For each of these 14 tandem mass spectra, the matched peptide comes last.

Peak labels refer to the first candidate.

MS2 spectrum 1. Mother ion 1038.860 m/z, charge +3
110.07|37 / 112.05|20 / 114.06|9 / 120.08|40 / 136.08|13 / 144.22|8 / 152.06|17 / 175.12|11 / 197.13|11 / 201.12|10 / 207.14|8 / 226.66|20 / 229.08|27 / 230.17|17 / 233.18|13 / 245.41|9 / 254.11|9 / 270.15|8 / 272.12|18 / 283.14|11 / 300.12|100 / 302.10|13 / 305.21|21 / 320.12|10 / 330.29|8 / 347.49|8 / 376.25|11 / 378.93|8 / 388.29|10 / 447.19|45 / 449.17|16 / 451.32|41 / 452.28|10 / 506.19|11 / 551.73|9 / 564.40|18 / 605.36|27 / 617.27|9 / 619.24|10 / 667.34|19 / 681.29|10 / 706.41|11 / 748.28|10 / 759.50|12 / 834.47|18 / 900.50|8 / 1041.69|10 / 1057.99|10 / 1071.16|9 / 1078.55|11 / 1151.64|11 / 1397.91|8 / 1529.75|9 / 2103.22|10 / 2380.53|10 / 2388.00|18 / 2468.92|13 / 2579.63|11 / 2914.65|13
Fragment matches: {"451.32": "y1", "1041.69": "y4", "114.06": "b1", "229.08": "b2", "300.12": "b3", "447.19": "b4", "619.24": "b6", "748.28": "b7", "272.12": "a3", "302.10": "internal GDE", "320.12": "internal FGD", "449.17": "internal FGDE", "120.08": "imm F", "305.21": "tag ion"}
Best match: [Acetyl]-ADAFGDELFSVFEGDSTTAAGTK[TMTpro]K[TMTpro]
Confidence in the match: 90%
Neutral mass: 3113.558 Da
Order taken from the database: G5-D6, L8-A20, G21-K23

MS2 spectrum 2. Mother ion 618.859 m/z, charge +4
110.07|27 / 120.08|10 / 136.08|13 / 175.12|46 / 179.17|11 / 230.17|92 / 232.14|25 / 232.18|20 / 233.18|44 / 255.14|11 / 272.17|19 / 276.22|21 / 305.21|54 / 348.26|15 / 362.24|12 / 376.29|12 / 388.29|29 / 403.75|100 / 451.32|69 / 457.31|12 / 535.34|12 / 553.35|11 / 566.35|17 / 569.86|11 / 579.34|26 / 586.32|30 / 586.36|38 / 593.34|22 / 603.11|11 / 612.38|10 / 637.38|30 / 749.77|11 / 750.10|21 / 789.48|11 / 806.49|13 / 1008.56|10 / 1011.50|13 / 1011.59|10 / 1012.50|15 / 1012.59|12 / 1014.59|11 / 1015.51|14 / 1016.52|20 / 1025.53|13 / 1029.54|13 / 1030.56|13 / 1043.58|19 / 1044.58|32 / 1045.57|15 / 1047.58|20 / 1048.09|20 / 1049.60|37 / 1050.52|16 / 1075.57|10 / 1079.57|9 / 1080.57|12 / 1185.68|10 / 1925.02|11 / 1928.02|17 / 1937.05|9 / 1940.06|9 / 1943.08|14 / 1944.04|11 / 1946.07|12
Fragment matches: {"451.32": "y1", "566.35": "y2", "637.38": "y3", "362.24": "b1", "1185.68": "b5", "593.34": "b5++", "120.08": "imm F", "305.21": "tag ion"}
Best match: [TMTpro]-GK[TMTpro]FEDM[Oxidation]AK[TMTpro]ADK[TMTpro]
Confidence in the match: 90%
Neutral mass: 2471.407 Da
Order taken from the database: K2-D5, M6-K8

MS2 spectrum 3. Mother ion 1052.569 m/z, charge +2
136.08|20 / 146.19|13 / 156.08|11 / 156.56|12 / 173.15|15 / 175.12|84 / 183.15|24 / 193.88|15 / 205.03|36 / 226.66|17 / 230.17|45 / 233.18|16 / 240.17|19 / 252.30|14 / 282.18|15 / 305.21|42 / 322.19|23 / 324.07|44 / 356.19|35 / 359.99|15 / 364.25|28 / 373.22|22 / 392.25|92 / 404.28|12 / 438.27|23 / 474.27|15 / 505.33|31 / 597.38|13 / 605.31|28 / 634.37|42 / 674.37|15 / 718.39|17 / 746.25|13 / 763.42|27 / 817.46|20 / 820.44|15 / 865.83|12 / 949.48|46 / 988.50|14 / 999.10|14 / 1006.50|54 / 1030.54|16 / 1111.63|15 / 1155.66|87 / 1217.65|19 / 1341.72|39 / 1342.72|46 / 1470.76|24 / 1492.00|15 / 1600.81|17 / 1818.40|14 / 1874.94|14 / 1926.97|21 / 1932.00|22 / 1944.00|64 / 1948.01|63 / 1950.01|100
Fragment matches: {"175.12": "y1", "373.22": "y3", "474.27": "y4", "605.31": "y5", "718.39": "y6", "817.46": "y7", "1155.66": "y11", "1341.72": "y13", "1470.76": "y14", "392.25": "b1", "505.33": "b2", "634.37": "b3", "763.42": "b4", "820.44": "b5", "949.48": "b6", "1006.50": "b7", "356.19": "y3-NH3", "364.25": "a1", "282.18": "internal PIA", "305.21": "tag ion", "1342.72": "y13 isotope"}
Best match: [TMTpro]-SLEEGEGPIAVIMTPTR
Confidence in the match: 99%
Neutral mass: 2103.123 Da
Order taken from the database: P8-A10, P15-T16

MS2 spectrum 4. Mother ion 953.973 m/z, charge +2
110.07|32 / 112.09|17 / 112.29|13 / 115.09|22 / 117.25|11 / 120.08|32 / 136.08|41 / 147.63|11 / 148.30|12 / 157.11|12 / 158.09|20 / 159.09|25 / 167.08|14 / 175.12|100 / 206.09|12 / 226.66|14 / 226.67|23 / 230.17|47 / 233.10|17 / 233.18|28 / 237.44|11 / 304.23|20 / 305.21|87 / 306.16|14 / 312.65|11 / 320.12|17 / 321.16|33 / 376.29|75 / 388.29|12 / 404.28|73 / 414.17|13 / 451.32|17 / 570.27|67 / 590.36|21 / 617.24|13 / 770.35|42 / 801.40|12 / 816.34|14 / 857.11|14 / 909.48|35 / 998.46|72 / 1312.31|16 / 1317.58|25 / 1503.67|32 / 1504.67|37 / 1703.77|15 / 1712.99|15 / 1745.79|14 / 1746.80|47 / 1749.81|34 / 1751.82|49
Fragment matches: {"175.12": "y1", "570.27": "y4", "770.35": "y6", "998.46": "y8", "1317.58": "y11", "1503.67": "y12", "404.28": "b1", "590.36": "b2", "909.48": "b5", "157.11": "y1-H2O", "158.09": "y1-NH3", "321.16": "y2-NH3", "376.29": "a1", "233.10": "internal TM", "320.12": "internal FGD", "112.09": "imm R-NH3", "120.08": "imm F", "136.08": "imm Y", "159.09": "imm W", "305.21": "tag ion", "1504.67": "y12 isotope"}
Best match: [TMTpro]-VWFGDVEAETMYR
Confidence in the match: 99%
Neutral mass: 1905.931 Da
Order taken from the database: F3-D5, V6-E7, A8-E9, T10-Y12

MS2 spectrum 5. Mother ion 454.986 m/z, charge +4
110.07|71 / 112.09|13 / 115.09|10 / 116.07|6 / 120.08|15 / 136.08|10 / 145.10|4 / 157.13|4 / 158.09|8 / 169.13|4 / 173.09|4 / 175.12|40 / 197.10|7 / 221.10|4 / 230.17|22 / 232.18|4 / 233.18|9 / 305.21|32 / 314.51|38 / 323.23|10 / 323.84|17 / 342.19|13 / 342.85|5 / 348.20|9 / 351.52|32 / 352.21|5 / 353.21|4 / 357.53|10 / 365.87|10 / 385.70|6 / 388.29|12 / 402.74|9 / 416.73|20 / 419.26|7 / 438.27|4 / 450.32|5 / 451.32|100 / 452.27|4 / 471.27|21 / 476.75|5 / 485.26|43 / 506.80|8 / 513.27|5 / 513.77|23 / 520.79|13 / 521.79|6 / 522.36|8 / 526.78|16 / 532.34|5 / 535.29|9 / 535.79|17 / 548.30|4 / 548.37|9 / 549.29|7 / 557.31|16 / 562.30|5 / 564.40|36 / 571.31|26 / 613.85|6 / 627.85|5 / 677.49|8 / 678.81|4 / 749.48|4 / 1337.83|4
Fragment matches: {"175.12": "y1", "385.70": "y5++", "678.81": "y10++", "158.09": "y1-NH3", "112.09": "imm R-NH3", "120.08": "imm F", "136.08": "imm Y", "305.21": "tag ion"}
Best match: [TMTpro]-REQAEEERYFR
Confidence in the match: 90%
Neutral mass: 1815.915 Da
Order taken from the database: E2-E6, E7-F10

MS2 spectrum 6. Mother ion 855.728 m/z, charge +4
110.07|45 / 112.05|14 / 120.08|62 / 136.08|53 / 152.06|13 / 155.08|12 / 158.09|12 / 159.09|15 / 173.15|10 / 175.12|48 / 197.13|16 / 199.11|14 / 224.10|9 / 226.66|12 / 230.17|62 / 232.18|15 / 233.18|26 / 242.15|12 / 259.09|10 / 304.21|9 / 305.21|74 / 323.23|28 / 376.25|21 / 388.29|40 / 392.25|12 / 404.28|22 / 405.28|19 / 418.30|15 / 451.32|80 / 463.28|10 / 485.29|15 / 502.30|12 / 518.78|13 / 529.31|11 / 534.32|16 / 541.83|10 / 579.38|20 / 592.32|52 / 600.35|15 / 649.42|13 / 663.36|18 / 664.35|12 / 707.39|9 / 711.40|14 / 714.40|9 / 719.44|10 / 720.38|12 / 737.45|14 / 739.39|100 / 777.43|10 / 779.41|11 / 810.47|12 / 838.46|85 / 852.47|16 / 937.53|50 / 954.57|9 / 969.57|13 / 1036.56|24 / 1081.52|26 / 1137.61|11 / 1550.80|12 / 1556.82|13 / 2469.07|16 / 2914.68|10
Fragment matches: {"451.32": "y1", "579.38": "y2", "737.45": "y4", "852.47": "y5", "1036.56": "y7", "518.78": "y7++", "1137.61": "y8", "376.25": "b1", "592.32": "b3", "739.39": "b4", "838.46": "b5", "937.53": "b6", "719.44": "y4-H2O", "711.40": "a4", "810.47": "a5", "155.08": "internal PG", "197.13": "internal VP", "199.11": "internal TP", "120.08": "imm F", "136.08": "imm Y", "305.21": "tag ion"}
Best match: [TMTpro]-ATDFVVPGPGK[TMTpro]VEITYTPSDGTQK[TMTpro]
Confidence in the match: 90%
Neutral mass: 3418.883 Da
Order taken from the database: T2-D3, P7-Y16, P18-S19, G21-T22

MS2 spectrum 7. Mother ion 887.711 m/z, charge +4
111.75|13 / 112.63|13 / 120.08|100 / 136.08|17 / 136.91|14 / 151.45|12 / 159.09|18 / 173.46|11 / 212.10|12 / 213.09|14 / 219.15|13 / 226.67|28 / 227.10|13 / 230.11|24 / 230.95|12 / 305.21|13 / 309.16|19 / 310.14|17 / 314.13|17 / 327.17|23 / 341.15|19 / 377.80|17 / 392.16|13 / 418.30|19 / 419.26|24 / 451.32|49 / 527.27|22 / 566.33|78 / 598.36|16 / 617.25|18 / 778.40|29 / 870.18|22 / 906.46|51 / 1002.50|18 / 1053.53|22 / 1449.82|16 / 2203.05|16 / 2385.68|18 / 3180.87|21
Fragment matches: {"451.32": "y1", "598.36": "y2", "1002.50": "y5", "419.26": "b1", "566.33": "b2", "778.40": "b4", "906.46": "b5", "1053.53": "b6", "212.10": "internal TQ-H2O", "213.09": "internal PD", "227.10": "internal PE", "230.11": "internal TQ", "309.16": "internal PTQ-H2O", "314.13": "internal TDP", "327.17": "internal PTQ", "341.15": "internal PDQ", "120.08": "imm F", "159.09": "imm W", "305.21": "tag ion"}
Best match: [TMTpro]-NFPDQFVQITDPTQPETIAVMSWM[Oxidation]K[TMTpro]
Confidence in the match: 85%
Also possible: anything else - 15%
Neutral mass: 3546.815 Da
Order taken from the database: P3-D4, V7-V20, M21-W23

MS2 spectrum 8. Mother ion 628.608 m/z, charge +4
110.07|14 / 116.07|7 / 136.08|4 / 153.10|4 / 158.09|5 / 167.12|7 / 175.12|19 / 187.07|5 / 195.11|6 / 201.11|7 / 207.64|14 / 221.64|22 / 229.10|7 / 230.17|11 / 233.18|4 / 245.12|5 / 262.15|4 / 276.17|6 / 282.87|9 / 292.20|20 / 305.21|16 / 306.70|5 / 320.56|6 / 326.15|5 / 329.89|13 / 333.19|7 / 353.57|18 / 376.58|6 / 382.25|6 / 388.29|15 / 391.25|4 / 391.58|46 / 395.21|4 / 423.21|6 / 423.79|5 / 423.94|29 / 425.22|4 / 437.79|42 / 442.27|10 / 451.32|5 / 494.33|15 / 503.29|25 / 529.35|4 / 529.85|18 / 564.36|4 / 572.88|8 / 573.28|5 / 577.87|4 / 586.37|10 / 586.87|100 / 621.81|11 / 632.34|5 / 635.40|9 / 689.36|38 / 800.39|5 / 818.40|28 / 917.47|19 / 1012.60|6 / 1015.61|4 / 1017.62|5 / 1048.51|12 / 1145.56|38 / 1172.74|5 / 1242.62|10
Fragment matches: {"175.12": "y1", "262.15": "y2", "333.19": "y3", "503.29": "y5", "632.34": "y6", "689.36": "y7", "818.40": "y8", "917.47": "y9", "1048.51": "y10", "1145.56": "y11", "573.28": "y11++", "1242.62": "y12", "621.81": "y12++", "442.27": "b1", "221.64": "b1++", "437.79": "b2++", "292.20": "b2+++", "494.33": "b3++", "329.89": "b3+++", "529.85": "b4++", "353.57": "b4+++", "1172.74": "b5", "586.87": "b5++", "391.58": "b5+++", "635.40": "b6++", "423.94": "b6+++", "158.09": "y1-NH3", "245.12": "y2-NH3", "800.39": "y8-H2O", "577.87": "b5-H2O++", "167.12": "internal PP-CO", "187.07": "internal EG", "195.11": "internal PP", "201.11": "internal PM-CO", "229.10": "internal PM", "326.15": "internal PPM", "423.21": "internal PPPM", "425.22": "internal PPMV", "110.07": "imm H", "305.21": "tag ion"}
Best match: [TMTpro]-HK[TMTpro]LANPPPMVEGEGLASR
Confidence in the match: 99%
Neutral mass: 2510.403 Da
Order taken from the database: G14-L15

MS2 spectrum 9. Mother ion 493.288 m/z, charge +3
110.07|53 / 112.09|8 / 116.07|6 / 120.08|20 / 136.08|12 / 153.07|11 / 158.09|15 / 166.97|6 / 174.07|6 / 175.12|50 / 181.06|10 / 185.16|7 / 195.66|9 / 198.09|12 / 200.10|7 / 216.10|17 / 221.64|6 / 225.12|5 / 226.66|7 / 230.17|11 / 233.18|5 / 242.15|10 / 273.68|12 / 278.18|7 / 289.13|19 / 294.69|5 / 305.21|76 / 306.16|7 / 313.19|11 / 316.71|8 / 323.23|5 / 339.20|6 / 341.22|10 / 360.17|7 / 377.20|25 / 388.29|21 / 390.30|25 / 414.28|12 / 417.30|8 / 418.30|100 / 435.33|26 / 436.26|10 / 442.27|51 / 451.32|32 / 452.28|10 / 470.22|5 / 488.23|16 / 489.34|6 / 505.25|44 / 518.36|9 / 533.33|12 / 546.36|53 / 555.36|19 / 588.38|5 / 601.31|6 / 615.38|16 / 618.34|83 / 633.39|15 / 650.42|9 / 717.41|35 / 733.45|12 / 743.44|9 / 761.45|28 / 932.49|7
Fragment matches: {"175.12": "y1", "306.16": "y2", "377.20": "y3", "505.25": "y4", "618.34": "y5", "717.41": "y6", "932.49": "y8", "418.30": "b1", "546.36": "b2", "633.39": "b3", "761.45": "b4", "158.09": "y1-NH3", "289.13": "y2-NH3", "360.17": "y3-NH3", "488.23": "y4-NH3", "601.31": "y5-NH3", "615.38": "b3-H2O", "743.44": "b4-H2O", "390.30": "a1", "518.36": "a2", "733.45": "a4", "198.09": "internal QS-H2O", "200.10": "internal QA", "216.10": "internal QS", "242.15": "internal LQ", "313.19": "internal LQA", "341.22": "internal QVL", "112.09": "imm R-NH3", "305.21": "tag ion"}
Best match: [TMTpro]-LQSQVLQAMR
Confidence in the match: 99%
Neutral mass: 1476.842 Da
Order taken from the database: none

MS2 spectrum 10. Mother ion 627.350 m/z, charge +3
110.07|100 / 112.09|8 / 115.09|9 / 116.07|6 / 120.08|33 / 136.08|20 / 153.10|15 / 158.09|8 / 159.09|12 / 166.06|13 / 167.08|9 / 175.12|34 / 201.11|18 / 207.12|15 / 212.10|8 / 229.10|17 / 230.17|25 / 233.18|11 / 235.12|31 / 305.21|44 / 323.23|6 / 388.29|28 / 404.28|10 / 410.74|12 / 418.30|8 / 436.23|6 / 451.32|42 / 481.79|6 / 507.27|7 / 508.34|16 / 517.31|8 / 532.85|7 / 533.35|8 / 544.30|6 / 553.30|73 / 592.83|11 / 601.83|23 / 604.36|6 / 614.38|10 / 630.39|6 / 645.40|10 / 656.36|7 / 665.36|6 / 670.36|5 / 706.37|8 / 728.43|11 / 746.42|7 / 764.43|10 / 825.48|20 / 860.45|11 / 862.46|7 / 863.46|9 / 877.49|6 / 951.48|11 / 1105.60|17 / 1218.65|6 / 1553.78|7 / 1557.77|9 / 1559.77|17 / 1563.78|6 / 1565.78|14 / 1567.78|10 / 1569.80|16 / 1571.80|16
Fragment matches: {"175.12": "y1", "436.23": "y4", "507.27": "b2", "592.83": "b5++", "158.09": "y1-NH3", "112.09": "imm R-NH3", "120.08": "imm F", "305.21": "tag ion"}
Best match: [TMTpro]-SDK[TMTpro]MNIFGGFR
Confidence in the match: 90%
Neutral mass: 1879.028 Da
Order taken from the database: S1-D2, K3-N5, I6-F7, G8-F10

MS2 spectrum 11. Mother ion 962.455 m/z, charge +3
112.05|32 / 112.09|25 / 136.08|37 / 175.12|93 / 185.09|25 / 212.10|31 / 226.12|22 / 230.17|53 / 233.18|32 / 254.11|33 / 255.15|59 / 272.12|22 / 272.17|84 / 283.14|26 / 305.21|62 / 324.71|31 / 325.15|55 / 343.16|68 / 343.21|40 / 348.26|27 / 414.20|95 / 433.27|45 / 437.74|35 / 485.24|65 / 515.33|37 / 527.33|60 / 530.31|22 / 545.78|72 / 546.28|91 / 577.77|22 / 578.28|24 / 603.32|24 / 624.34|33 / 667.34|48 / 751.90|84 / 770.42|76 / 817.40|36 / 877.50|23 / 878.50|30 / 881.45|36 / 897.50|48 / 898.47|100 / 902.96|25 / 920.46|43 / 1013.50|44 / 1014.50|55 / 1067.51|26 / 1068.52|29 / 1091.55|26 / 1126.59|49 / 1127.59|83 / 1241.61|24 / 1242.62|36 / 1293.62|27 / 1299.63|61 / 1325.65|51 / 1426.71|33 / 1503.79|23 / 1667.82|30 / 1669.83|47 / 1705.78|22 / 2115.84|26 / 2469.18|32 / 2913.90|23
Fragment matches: {"175.12": "y1", "272.17": "y2", "343.21": "y3", "527.33": "y5", "770.42": "y8", "898.47": "y9", "1013.50": "y10", "1126.59": "y11", "1241.61": "y12", "433.27": "b1", "577.77": "b7++", "255.15": "y2-NH3", "881.45": "y9-NH3", "1667.82": "y16-CH4SO", "920.46": "b5-H2O", "414.20": "internal LDQG", "112.09": "imm R-NH3", "305.21": "tag ion", "578.28": "b7++ isotope", "1014.50": "y10 isotope", "1242.62": "y12 isotope"}
Best match: [TMTpro]-QSRM[Oxidation]DTDLETM[Oxidation]DLDQGGEALAPR
Confidence in the match: 99%
Neutral mass: 2884.343 Da
Order taken from the database: S2-D7, L8-M11, G16-E18, A19-L20

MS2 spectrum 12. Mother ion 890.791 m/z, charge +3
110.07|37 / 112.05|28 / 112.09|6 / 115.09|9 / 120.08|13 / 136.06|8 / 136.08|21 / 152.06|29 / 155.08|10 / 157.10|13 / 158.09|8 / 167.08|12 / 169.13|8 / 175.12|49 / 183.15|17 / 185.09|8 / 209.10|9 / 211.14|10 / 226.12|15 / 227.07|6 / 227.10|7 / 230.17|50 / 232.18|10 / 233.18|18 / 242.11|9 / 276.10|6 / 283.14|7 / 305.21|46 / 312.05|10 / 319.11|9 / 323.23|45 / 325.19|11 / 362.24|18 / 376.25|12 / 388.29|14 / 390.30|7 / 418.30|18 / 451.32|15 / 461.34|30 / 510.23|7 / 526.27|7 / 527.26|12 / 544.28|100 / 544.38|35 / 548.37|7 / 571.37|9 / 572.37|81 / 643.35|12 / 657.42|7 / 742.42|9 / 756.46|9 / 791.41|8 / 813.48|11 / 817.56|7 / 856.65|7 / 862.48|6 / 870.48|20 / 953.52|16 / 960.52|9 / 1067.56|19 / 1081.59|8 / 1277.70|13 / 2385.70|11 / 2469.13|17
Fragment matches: {"175.12": "y1", "544.28": "y5", "643.35": "y6", "742.42": "y7", "870.48": "y9", "362.24": "b1", "572.37": "b3", "756.46": "b5", "813.48": "b6", "960.52": "b7", "158.09": "y1-NH3", "526.27": "y5-H2O", "527.26": "y5-NH3", "953.52": "y10-CH4SO", "1067.56": "y11-CH4SO", "1277.70": "y13-CH4SO", "1081.59": "b9-CH4SO", "544.38": "a3", "242.11": "internal PSG", "276.10": "internal M[Oxidation]GA", "283.14": "internal QGP", "319.11": "internal NM[Oxidation]G", "325.19": "internal PIN", "112.09": "imm R-NH3", "305.21": "tag ion"}
Best match: [TMTpro]-GPIPSGM[Oxidation]QGPSPINM[Oxidation]GAVVPQGSR
Confidence in the match: 90%
Neutral mass: 2669.351 Da
Order taken from the database: P2-I3, P4-S5, Q8-M15, G16-A17, P20-S23

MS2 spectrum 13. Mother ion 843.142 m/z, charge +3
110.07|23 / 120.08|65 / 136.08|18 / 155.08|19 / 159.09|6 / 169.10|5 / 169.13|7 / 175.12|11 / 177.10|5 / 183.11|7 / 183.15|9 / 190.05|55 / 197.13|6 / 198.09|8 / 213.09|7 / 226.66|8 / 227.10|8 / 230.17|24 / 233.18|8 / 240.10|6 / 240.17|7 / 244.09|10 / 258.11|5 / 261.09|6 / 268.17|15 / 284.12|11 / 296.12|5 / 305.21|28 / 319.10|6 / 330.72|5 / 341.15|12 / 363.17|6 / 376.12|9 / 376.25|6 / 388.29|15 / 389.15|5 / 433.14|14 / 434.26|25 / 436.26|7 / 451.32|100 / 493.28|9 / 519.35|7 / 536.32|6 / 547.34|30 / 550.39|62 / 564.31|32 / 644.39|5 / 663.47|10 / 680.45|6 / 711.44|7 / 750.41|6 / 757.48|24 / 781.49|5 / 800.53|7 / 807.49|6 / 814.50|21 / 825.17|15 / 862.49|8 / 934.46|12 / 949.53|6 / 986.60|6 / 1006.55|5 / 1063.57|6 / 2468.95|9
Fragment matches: {"451.32": "y1", "550.39": "y2", "663.47": "y3", "800.53": "y4", "986.60": "y6", "434.26": "b1", "547.34": "b2", "644.39": "b3", "757.48": "b4", "814.50": "b5", "519.35": "a2", "258.11": "internal ADA", "268.17": "internal PLG", "284.12": "internal PAD", "341.15": "internal GPAD", "389.15": "internal ADAM", "436.26": "internal PLGPA", "110.07": "imm H", "305.21": "tag ion"}
Best match: [TMTpro]-ELPLGPADAMELADHLVK[TMTpro]
Confidence in the match: 99%
Neutral mass: 2526.404 Da
Order taken from the database: P6-L12, A13-D14

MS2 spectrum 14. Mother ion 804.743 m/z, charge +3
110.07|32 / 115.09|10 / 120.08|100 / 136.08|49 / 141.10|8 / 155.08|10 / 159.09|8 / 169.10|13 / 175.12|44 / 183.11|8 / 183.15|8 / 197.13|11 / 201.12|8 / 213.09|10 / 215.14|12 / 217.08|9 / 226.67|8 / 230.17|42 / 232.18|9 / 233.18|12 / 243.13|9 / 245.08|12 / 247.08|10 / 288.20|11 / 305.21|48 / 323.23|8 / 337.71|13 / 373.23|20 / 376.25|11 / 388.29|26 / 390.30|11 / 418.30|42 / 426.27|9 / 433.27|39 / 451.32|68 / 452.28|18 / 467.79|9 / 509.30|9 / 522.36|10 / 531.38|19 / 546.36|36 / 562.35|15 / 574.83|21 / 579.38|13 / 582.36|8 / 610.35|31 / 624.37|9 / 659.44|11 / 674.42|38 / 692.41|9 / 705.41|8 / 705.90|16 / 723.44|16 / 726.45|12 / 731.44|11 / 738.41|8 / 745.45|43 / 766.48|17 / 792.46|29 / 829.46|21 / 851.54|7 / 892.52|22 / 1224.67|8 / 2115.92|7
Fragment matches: {"451.32": "y1", "579.38": "y2", "726.45": "y3", "829.46": "y4", "433.27": "b1", "546.36": "b2", "674.42": "b3", "745.45": "b4", "892.52": "b5", "562.35": "y2-NH3", "120.08": "imm F", "305.21": "tag ion"}
Best match: [TMTpro]-QLQAFMDESTQCFQK[TMTpro]
Confidence in the match: 99%
Neutral mass: 2411.207 Da
Order taken from the database: M6-Q11

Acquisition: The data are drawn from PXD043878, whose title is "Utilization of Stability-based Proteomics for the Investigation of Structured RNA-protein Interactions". In terms of species, the sample is from Homo sapiens. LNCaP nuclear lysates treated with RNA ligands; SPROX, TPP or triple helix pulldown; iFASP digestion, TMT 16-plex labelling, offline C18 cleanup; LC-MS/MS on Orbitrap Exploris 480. Digestion protease: trypsin. The instrument in this experiment was Orbitrap Exploris 480; ions were fragmented by HCD.